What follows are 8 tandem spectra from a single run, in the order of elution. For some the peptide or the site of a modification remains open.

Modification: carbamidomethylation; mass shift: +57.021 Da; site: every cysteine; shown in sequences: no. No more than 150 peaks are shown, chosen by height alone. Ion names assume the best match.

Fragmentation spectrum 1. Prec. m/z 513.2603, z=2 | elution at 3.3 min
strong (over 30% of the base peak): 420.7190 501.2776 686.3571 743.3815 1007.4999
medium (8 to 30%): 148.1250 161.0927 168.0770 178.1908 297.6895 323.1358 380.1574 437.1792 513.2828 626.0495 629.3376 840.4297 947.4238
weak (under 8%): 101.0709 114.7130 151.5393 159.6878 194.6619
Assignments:
y5 501.2776
y7 +GA 629.3376
y8 +G 686.3571
y9 +G 743.3815
y10 +P 840.4297
y10^2 420.7190
b2-H2O 168.0770
b4-NH3 323.1358
b5-NH3 380.1574
b6-NH3 437.1792
a1 101.0709
Leading candidate: QGPGGGAPAASR [probable, 90%]

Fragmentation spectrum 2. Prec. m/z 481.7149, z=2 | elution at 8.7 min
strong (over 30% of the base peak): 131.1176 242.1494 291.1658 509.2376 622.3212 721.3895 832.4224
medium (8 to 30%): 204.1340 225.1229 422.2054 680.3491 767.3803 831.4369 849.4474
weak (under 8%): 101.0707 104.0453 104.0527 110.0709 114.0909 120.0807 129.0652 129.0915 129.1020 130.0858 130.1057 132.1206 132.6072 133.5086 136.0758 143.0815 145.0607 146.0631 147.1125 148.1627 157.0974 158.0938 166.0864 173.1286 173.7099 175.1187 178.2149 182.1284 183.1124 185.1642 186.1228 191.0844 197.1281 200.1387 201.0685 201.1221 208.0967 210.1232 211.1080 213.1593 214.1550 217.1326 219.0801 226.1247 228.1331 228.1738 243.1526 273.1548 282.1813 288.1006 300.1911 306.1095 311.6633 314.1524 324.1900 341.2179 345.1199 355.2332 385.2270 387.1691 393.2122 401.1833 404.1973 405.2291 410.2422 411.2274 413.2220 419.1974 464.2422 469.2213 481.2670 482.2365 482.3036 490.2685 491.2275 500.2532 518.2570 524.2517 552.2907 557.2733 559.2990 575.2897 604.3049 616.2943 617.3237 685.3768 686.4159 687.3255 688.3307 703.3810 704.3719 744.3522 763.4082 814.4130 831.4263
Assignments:
y1 +R 175.1187
y3 +FM[Oxidation] 469.2213
y4 +F 616.2943
y5 +A 687.3255
y6 +G 744.3522
b2 +MS 219.0801
y1-NH3 158.0938
y4-CH4SO 552.2907
y6-CH4SO 680.3491
y7-CH4SO 767.3803
b2-H2O 201.0685
a2 191.0844
M immonium 104.0527
F immonium 120.0807
Leading candidate: MSGAFFM[Oxidation]R [probable, 90%]

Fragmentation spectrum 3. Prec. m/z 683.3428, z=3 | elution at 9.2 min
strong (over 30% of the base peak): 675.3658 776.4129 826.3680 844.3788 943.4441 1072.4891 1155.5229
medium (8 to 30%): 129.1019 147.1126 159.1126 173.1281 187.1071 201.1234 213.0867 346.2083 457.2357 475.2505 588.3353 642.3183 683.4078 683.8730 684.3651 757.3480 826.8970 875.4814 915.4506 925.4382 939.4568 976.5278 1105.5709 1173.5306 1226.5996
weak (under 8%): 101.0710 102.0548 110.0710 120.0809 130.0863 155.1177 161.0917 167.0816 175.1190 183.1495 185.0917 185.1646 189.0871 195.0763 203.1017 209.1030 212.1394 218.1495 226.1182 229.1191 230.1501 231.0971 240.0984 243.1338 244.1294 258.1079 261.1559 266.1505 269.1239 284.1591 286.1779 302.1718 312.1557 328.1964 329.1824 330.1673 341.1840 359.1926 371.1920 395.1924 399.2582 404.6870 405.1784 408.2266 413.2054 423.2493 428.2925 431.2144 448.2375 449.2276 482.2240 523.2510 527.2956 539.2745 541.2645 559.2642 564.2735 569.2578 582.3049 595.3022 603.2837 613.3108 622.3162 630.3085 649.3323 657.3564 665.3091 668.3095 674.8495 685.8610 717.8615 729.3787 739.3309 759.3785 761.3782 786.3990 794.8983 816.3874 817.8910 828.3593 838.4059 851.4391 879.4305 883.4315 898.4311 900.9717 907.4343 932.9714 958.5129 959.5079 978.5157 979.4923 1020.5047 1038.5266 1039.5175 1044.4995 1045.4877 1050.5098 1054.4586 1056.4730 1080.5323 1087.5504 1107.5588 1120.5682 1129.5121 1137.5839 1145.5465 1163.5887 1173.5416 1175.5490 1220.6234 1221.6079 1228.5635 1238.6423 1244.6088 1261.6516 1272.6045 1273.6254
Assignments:
y1 +K 147.1126
y2 +A 218.1495
y3 +Q 346.2083
y4 +E 475.2505
y5 +I 588.3353
y6 +S 675.3658
y7 +T 776.4129
y8 +V 875.4814
y9 +T 976.5278
y10 +E 1105.5709
b4 527.2956
b5 +D 642.3183
b6 +D 757.3480
b7 +S 844.3788
b8 +V 943.4441
b9 +E 1072.4891
b10 +T 1173.5416
b11 +V 1272.6045
y1-H2O 129.1019
y1-NH3 130.0863
y2-NH3 201.1234
y3-H2O 328.1964
y3-NH3 329.1824
y4-H2O 457.2357
y6-H2O 657.3564
y9-H2O 958.5129
y9-NH3 959.5079
y15-H2O^2 816.3874
b2-NH3 269.1239
b6-H2O 739.3309
b7-H2O 826.3680
b8-H2O 925.4382
b10-H2O 1155.5229
a1 102.0548
a8 915.4506
a9 1044.4995
a10 1145.5465
a11 1244.6088
int. SV-CO 159.1126
int. TS-CO 161.0917
int. SV 187.1071
int. TS 189.0871
int. ET-CO 203.1017
int. ET-H2O 213.0867
int. VE 229.1191
int. ET 231.0971
int. EQ-H2O 240.0984
int. IE 243.1338
int. EQ 258.1079
int. TVT-H2O 284.1591
int. TVT 302.1718
int. VET-H2O 312.1557
int. VET 330.1673
int. IEQ 371.1920
int. ETVT 431.2144
Q immonium 101.0710
Leading candidate: ERLQDDSVETVTSIEQAK [confident, 99%]

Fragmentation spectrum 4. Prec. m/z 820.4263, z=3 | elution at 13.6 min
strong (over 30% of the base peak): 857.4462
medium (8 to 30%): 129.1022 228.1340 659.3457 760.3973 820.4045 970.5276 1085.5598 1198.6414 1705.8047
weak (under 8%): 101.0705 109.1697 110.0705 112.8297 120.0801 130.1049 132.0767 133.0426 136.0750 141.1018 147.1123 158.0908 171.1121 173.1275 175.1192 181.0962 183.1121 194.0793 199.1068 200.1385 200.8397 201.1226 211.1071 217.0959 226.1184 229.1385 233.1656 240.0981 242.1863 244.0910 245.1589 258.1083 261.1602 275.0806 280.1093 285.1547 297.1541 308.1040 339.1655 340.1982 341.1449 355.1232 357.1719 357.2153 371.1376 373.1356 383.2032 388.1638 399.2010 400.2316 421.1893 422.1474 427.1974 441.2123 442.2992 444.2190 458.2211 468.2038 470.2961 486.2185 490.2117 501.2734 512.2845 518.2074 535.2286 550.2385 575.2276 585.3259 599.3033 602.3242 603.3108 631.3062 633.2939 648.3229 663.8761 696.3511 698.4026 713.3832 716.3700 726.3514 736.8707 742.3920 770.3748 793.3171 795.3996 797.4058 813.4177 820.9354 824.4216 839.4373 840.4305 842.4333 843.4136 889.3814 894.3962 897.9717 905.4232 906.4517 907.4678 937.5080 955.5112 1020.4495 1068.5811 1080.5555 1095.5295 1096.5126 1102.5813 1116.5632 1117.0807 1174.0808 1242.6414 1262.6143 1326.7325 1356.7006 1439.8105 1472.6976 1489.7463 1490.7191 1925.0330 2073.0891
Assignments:
y1 +R 175.1192
y3 +PQ 400.2316
y4 +T 501.2734
y5 +T 602.3242
y6 +G 659.3457
y7 +T 760.3973
y8 +P 857.4462
y9 +I 970.5276
y10 +D 1085.5598
y11 +L 1198.6414
y12 +K 1326.7325
y12^2 663.8761
y13 +L 1439.8105
y17 1925.0330
y19^2 +CF 1116.5632
b2 +LN 228.1340
b3 +C 388.1638
b4 +F 535.2286
b5 +L 648.3229
b7 +EQ 905.4232
b8 +D 1020.4495
b10^2 +LK 631.3062
b12 +LD 1489.7463
y1-NH3 158.0908
y3-NH3 383.2032
y7-H2O 742.3920
y8-H2O 839.4373
y8-NH3 840.4305
y16-NH3^2 897.9717
b2-NH3 211.1071
b3-NH3 371.1376
b4-NH3 518.2074
b11-H2O 1356.7006
b12-NH3 1472.6976
b12-NH3^2 736.8707
a2 200.1385
int. PT-CO 171.1121
int. PT-H2O 181.0962
int. PT 199.1068
int. PQ 226.1184
int. FL-CO 233.1656
int. EQ-H2O 240.0981
int. LK 242.1863
int. QD 244.0910
int. EQ 258.1083
int. FL 261.1602
int. NC 275.0806
int. CF-CO 280.1093
int. CF 308.1040
int. EQD-H2O 355.1232
int. DLK 357.2153
int. EQD 373.1356
int. CFL 421.1893
int. NCF 422.1474
int. PTGTT 458.2211
int. DLKL 470.2961
int. LEQD 486.2185
Q immonium 101.0705
F immonium 120.0801
C(cam) immonium 133.0426
b2+i 229.1385
Leading candidate: LNCFLEQDLKLDIPTGTTPQR [confident, 99%]

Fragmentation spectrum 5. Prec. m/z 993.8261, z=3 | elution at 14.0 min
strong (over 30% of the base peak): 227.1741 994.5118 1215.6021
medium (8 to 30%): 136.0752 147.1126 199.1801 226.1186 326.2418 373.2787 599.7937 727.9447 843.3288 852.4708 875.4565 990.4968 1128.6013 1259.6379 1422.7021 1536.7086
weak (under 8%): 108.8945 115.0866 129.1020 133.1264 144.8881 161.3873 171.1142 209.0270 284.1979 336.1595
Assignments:
y1 +K 147.1126
y3 +LI 373.2787
y8 875.4565
y9 +D 990.4968
y11 +PQ 1215.6021
b2 +LL 227.1741
b3 +V 326.2418
b11 1128.6013
b12 +M 1259.6379
b13 +Y 1422.7021
y1-H2O 129.1020
y11-NH3^2 599.7937
a2 199.1801
int. PQ 226.1186
int. LVA 284.1979
Y immonium 136.0752
Leading candidate: LLVASSSGHLYMYNLDPQDGGECVLIK [probable, 90%]

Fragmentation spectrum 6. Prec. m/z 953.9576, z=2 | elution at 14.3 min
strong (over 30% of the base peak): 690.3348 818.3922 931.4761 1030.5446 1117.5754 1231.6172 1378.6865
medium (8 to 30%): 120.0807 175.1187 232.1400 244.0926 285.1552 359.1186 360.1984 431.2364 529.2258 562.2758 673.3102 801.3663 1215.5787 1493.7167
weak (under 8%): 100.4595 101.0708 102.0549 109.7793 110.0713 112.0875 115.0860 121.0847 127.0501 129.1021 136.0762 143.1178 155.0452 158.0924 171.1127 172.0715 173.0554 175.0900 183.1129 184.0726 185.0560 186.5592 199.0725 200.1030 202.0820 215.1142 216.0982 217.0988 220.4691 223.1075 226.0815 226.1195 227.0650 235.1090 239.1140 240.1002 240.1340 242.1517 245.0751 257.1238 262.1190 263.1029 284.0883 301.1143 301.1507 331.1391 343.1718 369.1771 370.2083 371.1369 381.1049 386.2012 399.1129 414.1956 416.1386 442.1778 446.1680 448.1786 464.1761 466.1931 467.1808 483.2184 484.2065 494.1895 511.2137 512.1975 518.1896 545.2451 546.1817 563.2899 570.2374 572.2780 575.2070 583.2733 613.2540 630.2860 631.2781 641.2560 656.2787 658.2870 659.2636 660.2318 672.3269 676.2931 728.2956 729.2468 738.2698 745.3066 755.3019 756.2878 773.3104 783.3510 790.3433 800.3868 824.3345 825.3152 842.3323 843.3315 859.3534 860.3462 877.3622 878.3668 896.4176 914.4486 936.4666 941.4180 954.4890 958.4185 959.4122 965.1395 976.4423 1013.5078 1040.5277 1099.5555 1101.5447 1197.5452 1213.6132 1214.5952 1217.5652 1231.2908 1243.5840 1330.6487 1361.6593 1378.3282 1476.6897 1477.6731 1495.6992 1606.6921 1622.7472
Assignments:
y1 +R 175.1187
y2 +G 232.1400
y3 +Q 360.1984
y4 +A 431.2364
y5 +M 562.2758
y6 +Q 690.3348
y7 +Q 818.3922
y8 +I 931.4761
y9 +V 1030.5446
y10 +S 1117.5754
y11 +N 1231.6172
y12 +F 1378.6865
y13 +D 1493.7167
y14 +E 1622.7472
b2 +LG 171.1127
b3 +N 285.1552
b4 +E 414.1956
b5 +D 529.2258
b6 +F 676.2931
b8 +NS 877.3622
b9 +V 976.4423
y1-NH3 158.0924
y2-NH3 215.1142
y3-NH3 343.1718
y5-NH3 545.2451
y6-NH3 673.3102
y7-NH3 801.3663
y8-NH3 914.4486
y10-H2O 1099.5555
y11-H2O 1213.6132
y11-NH3 1214.5952
y12-NH3 1361.6593
b5-H2O 511.2137
b5-NH3 512.1975
b6-H2O 658.2870
b6-NH3 659.2636
b7-NH3 773.3104
b8-H2O 859.3534
b8-NH3 860.3462
b9-H2O 958.4185
b9-NH3 959.4122
a2 143.1178
a4 386.2012
int. GN 172.0715
int. NS-H2O 184.0726
int. AQ 200.1030
int. NS 202.0820
int. NE-CO 216.0982
int. NE-H2O 226.0815
int. ED-H2O 227.0650
int. DF-CO 235.1090
int. IQ 242.1517
int. NE 244.0926
int. ED 245.0751
int. QQ 257.1238
int. FN 262.1190
int. DF 263.1029
int. GNE 301.1143
int. NSV 301.1507
int. NED 359.1186
int. IQQ 370.2083
int. GNED 416.1386
int. DFNS 464.1761
Q immonium 101.0708
E immonium 102.0549
R-NH3 immonium 112.0875
F immonium 120.0807
F immonium+i 121.0847
Leading candidate: LGNEDFNSVIQQMAQGR [confident, 99%]

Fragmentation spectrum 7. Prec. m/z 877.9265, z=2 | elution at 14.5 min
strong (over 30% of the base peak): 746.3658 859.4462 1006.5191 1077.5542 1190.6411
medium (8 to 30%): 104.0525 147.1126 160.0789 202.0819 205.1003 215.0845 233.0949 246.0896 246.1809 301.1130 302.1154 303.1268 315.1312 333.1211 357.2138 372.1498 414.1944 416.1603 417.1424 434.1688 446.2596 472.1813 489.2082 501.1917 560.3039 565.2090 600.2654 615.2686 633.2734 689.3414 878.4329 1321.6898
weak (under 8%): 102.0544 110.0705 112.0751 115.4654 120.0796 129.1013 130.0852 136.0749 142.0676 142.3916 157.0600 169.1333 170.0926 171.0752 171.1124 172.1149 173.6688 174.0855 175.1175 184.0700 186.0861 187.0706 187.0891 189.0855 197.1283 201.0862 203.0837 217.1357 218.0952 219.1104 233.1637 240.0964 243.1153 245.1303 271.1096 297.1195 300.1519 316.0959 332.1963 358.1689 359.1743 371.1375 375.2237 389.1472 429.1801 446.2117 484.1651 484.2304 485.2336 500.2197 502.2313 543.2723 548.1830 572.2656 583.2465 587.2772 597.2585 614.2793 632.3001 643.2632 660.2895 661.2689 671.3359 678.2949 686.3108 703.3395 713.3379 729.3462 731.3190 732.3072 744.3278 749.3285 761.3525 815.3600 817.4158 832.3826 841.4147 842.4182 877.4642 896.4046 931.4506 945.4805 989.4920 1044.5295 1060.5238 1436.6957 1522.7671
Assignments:
y1 +K 147.1126
y2 +V 246.1809
y3 +E 375.2237
y4 +A 446.2596
y5 +N 560.3039
y6 +E 689.3414
y7 +G 746.3658
y8 +L 859.4462
y9 +F 1006.5191
y10 +A 1077.5542
y11 +L 1190.6411
y12 +M 1321.6898
y14 +SN 1522.7671
b2 +MT 233.0949
b4 +SN 434.1688
b5 +M 565.2090
b6 +L 678.2949
b7 +A 749.3285
b8 +F 896.4046
y1-H2O 129.1013
y1-NH3 130.0852
y3-H2O 357.2138
y5-NH3 543.2723
y6-H2O 671.3359
y7-NH3 729.3462
y8-NH3 842.4182
y9-NH3 989.4920
y10-NH3 1060.5238
b2-H2O 215.0845
b3-H2O 302.1154
b4-H2O 416.1603
b4-NH3 417.1424
b5-NH3 548.1830
b6-H2O 660.2895
b6-NH3 661.2689
b7-H2O 731.3190
b7-NH3 732.3072
a2 205.1003
int. TS-H2O 171.0752
int. LG 171.1124
int. SN-CO 174.0855
int. SN-H2O 184.0700
int. NA 186.0861
int. GE 187.0706
int. TS 189.0855
int. AE 201.0862
int. SN 202.0819
int. ML-CO 217.1357
int. NM-CO 218.0952
int. AF 219.1104
int. ML 245.1303
int. NM 246.0896
int. ENA-H2O 297.1195
int. GEN 301.1130
int. TSN 303.1268
int. ENA 315.1312
int. LAF 332.1963
int. SNM 333.1211
int. NML 359.1743
int. GENA 372.1498
int. LGEN 414.1944
E immonium 102.0544
M immonium 104.0525
F immonium 120.0796
int. SN+i 203.0837
Leading candidate: MTSNMLAFLGENAEVK [confident, 99%]

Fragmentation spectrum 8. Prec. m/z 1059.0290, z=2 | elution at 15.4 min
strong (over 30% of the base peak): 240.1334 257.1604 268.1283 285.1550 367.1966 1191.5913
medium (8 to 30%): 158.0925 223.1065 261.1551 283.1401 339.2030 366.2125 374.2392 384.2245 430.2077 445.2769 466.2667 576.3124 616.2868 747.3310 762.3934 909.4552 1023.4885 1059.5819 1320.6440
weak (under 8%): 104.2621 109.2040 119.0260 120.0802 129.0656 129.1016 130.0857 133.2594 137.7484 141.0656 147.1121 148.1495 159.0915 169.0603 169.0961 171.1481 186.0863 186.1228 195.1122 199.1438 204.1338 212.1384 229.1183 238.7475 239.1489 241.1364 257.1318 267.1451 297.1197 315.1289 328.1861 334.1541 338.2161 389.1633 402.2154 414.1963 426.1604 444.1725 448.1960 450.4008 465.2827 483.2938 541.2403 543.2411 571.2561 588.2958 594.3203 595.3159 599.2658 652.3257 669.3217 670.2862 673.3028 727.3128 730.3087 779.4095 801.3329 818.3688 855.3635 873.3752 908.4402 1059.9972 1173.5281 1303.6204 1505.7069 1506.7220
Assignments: nothing assigned
Leading candidate: unidentified

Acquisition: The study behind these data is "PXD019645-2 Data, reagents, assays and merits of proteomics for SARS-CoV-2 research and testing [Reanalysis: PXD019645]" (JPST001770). enzyme=trypsin. Instrument for these spectra: Orbitrap Fusion Lumos.